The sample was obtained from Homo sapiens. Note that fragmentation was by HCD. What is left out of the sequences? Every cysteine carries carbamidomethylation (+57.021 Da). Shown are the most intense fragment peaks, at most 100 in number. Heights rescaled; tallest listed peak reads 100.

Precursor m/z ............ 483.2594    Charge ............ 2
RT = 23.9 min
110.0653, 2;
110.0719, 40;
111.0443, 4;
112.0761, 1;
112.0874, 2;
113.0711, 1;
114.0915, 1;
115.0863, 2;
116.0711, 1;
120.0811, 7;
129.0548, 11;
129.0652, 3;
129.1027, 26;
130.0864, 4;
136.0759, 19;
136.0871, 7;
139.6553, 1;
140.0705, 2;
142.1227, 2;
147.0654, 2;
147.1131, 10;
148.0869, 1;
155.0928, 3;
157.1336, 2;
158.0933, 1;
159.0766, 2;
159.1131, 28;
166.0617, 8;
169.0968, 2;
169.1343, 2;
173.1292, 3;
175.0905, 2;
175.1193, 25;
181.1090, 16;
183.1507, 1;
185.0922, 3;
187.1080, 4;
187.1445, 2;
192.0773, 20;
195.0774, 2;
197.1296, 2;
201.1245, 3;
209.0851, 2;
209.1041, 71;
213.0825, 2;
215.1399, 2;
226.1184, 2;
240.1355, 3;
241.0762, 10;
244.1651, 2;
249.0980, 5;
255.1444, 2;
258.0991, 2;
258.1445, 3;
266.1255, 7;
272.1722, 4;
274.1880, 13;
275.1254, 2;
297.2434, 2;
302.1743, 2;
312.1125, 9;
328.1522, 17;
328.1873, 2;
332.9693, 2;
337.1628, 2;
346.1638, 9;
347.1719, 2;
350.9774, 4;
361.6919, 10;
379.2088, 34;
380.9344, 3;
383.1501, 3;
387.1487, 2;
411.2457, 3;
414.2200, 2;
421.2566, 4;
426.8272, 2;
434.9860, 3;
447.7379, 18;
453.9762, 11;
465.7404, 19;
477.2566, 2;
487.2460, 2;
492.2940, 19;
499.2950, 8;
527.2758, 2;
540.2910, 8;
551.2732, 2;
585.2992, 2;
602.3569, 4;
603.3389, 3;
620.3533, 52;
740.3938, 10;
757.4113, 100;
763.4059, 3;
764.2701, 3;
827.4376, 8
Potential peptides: {"AHHQAFVR": 0.99}
Modifications: none; Chemical formula: C43H64N16O10; Calculated monoisotopic mass: 964.4991 Da; Share of listed intensity explained: 55%; Protein match: Hyaluronidase-3 (HYAL3, O43820); Neutral mass: 964.504 Da; Order taken from the database: none
Peak annotations: 757.4113 y6, 209.1041 b2, 620.3533 y5, 110.0719 imm(H), 379.2088 y6 2+, 175.1193 y1, 492.2940 y4, 447.7379 y7 2+, 328.1522 b3-H2O, 181.1090 a2, 274.1880 y2, 346.1638 b3, 120.0811 imm(F), 266.1255 HQ internal, 421.2566 y3, 275.1254 HH internal, 337.1628 HQA internal, 347.1719 QAF internal, 112.0874 imm(R-NH3), 158.0933 y1-NH3